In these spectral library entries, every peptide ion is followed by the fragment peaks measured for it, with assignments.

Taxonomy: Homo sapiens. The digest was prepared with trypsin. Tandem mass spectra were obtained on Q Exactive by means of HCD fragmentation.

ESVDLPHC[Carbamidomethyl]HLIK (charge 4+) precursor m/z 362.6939
102.0564|5 [a1]
110.0724|6 [H immonium]
120.0818|10
126.0563|11
129.1037|19 [y1-H2O]
130.0883|6 [y1-NH3]
136.0773|14
141.1043|8
147.1142|14 [y1]
156.1033|6
159.1150|14
166.0615|2
169.1000|3
171.0789|8
173.1301|5
175.1209|14
177.1040|3
178.0877|2
183.1151|5
187.1103|6
199.0743|4 [b2-H2O]
201.0816|3
201.1257|100
205.1222|5
207.1266|2
211.9998|3
215.1043|3
223.1105|42
229.1221|9
235.1216|8
249.6761|3
251.1045|10
252.1425|2
260.2003|4 [y2]
302.1693|4 [y7(3+)]
306.6829|6
310.1907|3
310.6927|5
311.1956|6
320.1269|10
338.1373|8
346.1103|3
392.2094|3
404.2227|9 [y6(2+)]
409.2348|45
430.2361|2
443.7417|2
444.2614|3
452.7495|29 [y7(2+)]
498.3473|5
509.2906|3 [y8(2+)]
510.3402|2 [y4]
522.3224|6
532.2195|2
566.7997|6 [y9(2+)]
609.3538|35
620.3738|2
621.3782|3
631.3677|2
645.2971|4
670.3765|6 [y5]
758.3728|3
807.4285|4 [y6]
904.4878|4 [y7]
Match confidence: 0.99

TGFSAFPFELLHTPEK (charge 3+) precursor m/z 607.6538
129.0679|10
129.1029|17 [y1-H2O]
130.0875|14 [y1-NH3]
136.0776|30
143.1191|23
147.1155|25 [y1]
157.1366|9
159.0780|18 [b2]
171.1136|13
185.0937|12
201.1259|100
215.1392|10
216.1001|55
217.0981|9
227.1014|10
227.1438|9
229.1221|33 [y4-NH3(2+)]
286.1430|22
287.1414|37
288.1406|15 [b3-H2O]
306.1464|12 [b3]
341.2241|30
361.2495|9
373.2122|15 [y3]
441.2043|14
443.2616|16
554.2991|11
572.3160|14
605.8351|31 [y10(2+)]
611.3155|13 [y5]
617.3580|12
643.3420|16
671.3731|12
674.4054|12
675.4178|13
679.3630|10 [y11(2+)]
679.8671|12 [y11(2+) isotope]
700.5104|12
704.8937|9
710.4179|19
730.4281|9
742.4063|18
756.4273|21
775.4005|12
821.4588|11
822.4744|18
828.5593|33
838.4454|17
855.4914|18
856.4562|11
859.4697|16
888.4645|15
927.6200|19
928.6411|11
966.5355|12 [y8]
968.5628|9
985.5500|24
988.5261|40
998.6623|21
999.6492|15
1083.6029|11
1182.6562|11
1210.6642|26 [y10]
1211.6432|16
Match confidence: 0.99